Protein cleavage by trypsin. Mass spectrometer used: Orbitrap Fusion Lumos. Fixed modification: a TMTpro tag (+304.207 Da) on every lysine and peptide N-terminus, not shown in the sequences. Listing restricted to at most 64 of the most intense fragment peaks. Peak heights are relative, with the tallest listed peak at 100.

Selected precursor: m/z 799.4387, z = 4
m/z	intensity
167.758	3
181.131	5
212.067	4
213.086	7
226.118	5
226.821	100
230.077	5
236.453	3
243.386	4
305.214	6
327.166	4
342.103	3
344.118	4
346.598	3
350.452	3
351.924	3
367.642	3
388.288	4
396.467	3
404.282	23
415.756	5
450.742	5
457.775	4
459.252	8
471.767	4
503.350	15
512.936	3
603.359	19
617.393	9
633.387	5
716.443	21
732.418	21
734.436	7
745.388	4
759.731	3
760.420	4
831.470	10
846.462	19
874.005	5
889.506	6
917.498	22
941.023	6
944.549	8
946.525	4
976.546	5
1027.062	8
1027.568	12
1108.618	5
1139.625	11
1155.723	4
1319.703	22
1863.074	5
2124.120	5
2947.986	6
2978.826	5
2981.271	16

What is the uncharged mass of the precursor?
Using (m/z − 1.00728) × 4, the mass is 3193.726 Da.

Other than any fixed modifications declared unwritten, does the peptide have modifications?
No, none.

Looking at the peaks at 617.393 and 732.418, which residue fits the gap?
The gap is 115.025, which matches aspartate (D), residue mass 115.027.

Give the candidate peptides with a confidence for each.
VVNDNAPQTAKEPDYLDIPAFLR [very strong]

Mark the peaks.
internal-PD 213.086; internal-PQ 226.118; internal-ND 230.077; tag ion 305.214; internal-PQT 327.166; internal-NDN 344.118; b1 404.282; b2 503.350; y5 603.359; b3 617.393; internal-AKE 633.387; y6 716.443; b4 732.418; internal-TAKE 734.436; y7 831.470; b5 846.462; b11 2+ 874.005; a6 889.506; b6 917.498; y13 2+ 941.023; y8 944.549; y14 2+ 976.546; y15 2+ 1027.062; y15 2+ isotope 1027.568; y17 2+ 1139.625; y11 1319.703

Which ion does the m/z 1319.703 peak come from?
The peak at m/z 1319.703 is the ion y11, which here means the last 11 residues (PDYLDIPAFLR), charge 1+.